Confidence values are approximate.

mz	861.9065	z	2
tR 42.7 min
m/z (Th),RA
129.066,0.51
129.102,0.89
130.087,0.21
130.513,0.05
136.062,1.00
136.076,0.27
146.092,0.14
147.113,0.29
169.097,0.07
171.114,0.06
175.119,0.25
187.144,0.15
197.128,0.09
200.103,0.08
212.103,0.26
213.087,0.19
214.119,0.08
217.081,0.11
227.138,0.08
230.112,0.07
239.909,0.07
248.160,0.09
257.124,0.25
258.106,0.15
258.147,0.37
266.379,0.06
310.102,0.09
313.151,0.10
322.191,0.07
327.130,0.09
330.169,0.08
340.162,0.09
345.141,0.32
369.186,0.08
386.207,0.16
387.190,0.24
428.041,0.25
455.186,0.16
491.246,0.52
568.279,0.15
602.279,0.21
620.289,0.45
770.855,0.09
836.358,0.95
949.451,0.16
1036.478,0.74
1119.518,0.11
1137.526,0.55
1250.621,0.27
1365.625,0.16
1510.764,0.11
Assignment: GAQTDLTSLTDESQEK
Estimated confidence: 99%
Runners-up: n/a
Mods: none
Molecular formula: C69H115N19O32
Theoretical neutral mass: 1721.7956 Da
Mass error: +1.7 ppm
Explained intensity: 70%
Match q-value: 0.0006
Precursor neutral mass: 1721.798 Da
Order taken from the database: G1-A2, T10-D11, S13-E15
Fragment annotation: [(147.113, "y1"), (491.246, "y4"), (620.289, "y5"), (836.358, "y7"), (949.451, "y8"), (1036.478, "y9"), (1137.526, "y10"), (1250.621, "y11"), (1365.625, "y12"), (129.066, "b2"), (257.124, "b3"), (129.102, "y1-H2O"), (130.087, "y1-NH3"), (258.147, "y2-H2O"), (386.207, "y3-H2O"), (387.190, "y3-NH3"), (602.279, "y5-H2O"), (1119.518, "y10-H2O"), (340.162, "b4-H2O"), (455.186, "b5-H2O"), (568.279, "b6-H2O"), (200.103, "AQ internal"), (212.103, "QT-H2O internal"), (217.081, "TD internal"), (230.112, "QT internal"), (327.130, "QTD-H2O internal"), (345.141, "QTD internal")]

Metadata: Protein cleavage by trypsin.